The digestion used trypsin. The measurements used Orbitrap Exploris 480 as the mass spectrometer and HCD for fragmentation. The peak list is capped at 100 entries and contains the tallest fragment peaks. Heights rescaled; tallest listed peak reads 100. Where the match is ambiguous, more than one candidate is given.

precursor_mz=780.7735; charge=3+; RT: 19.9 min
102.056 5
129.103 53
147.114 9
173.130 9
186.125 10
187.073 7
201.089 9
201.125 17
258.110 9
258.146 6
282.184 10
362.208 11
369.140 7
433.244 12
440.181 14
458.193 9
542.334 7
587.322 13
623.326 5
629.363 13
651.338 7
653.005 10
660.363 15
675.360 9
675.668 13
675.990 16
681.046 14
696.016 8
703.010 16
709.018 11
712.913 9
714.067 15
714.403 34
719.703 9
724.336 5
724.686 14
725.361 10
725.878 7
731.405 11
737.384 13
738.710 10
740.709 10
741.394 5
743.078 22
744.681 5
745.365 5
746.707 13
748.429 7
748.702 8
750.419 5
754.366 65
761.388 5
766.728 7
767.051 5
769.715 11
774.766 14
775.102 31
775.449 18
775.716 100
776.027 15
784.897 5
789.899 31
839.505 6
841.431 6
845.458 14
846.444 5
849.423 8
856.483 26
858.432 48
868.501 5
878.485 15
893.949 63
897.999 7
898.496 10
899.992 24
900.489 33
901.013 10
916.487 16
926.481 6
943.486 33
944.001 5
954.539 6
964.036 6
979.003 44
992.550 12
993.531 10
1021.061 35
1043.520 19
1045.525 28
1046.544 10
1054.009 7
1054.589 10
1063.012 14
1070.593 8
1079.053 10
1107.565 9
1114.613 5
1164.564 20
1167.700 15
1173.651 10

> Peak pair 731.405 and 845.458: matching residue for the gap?
For a gap of 114.053, the match is asparagine (N), with residue mass 114.043.

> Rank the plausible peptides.
LSVGGKSPLTGGIKEANAGGIASQK - confident

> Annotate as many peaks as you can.
147.114 y1, 362.208 y3, 433.244 y4, 660.363 y7, 731.405 y8, 845.458 y9, 916.487 y10, 1045.525 y11, 1173.651 y12, 587.322 y12^2, 856.483 y18^2, 899.992 y19^2, 964.036 y20^2, 992.550 y21^2, 1021.061 y22^2, 681.046 y22^3, 1070.593 y23^2, 714.067 y23^3, 743.078 y24^3, 201.125 b2, 542.334 b6, 629.363 b7, 839.505 b9, 1054.589 b12, 1167.700 b13, 712.913 b15^2, 748.429 b16^2, 897.999 b20^2, 954.539 b21^2, 129.103 y1-18, 258.146 y2-17, 898.496 y10-18, 282.184 b3-18, 173.130 a2, 774.766 precursor-18^3, 775.102 precursor-17^3, 102.056 imm(E), 714.403 y23^3 iso1, 900.489 y19^2 iso1